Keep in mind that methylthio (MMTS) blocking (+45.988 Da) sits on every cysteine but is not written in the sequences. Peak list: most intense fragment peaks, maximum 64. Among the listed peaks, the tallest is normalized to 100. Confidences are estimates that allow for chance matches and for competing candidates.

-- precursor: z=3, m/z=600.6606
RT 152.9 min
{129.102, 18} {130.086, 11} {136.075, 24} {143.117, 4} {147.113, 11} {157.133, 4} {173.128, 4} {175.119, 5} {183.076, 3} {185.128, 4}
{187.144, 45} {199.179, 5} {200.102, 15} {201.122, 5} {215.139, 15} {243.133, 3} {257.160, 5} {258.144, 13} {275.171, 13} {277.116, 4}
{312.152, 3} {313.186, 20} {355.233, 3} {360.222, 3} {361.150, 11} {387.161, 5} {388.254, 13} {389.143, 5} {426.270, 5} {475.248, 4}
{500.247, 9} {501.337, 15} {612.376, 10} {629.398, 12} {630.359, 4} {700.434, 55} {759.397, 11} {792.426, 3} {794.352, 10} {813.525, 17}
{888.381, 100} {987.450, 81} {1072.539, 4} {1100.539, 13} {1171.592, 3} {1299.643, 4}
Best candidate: (pyro)-QGGYLRDDVIAQLIQK (prob. 99%)
Modifications: cyclisation to pyroglutamate on the N-terminus | Backbone bonds with an ion: 9 of 15 | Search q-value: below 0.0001 | Source protein: Nucleolar protein 9 (NOP9, P47077) | Species: Saccharomyces cerevisiae | Order taken from the database: Q1-Y4, L5-D8
Fragment assignments:
129.102: y1-H2O
130.086: y1-NH3
136.075: imm(Y)
147.113: y1
157.133: IA-CO internal
185.128: IA internal
200.102: AQ internal
257.160: y2-H2O
258.144: y2-NH3
275.171: y2
313.186: IAQ internal
355.233: QLI internal
361.150: a4
387.161: RDD internal
388.254: y3
389.143: b4
426.270: IAQL internal
500.247: LRDD internal
501.337: y4
612.376: y5-NH3
629.398: y5
700.434: y6
813.525: y7
888.381: b8
987.450: b9
1072.539: a10
1100.539: b10
1299.643: b12

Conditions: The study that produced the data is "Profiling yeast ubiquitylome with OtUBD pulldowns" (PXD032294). The sample was obtained from Saccharomyces cerevisiae. Recorded for this sample: material: whole cell lysate, affinity pulldown eluate; medium: YPD; time: mid-exponential phase. Digestion of the proteins employed trypsin. Mass spectrometer used: Q Exactive.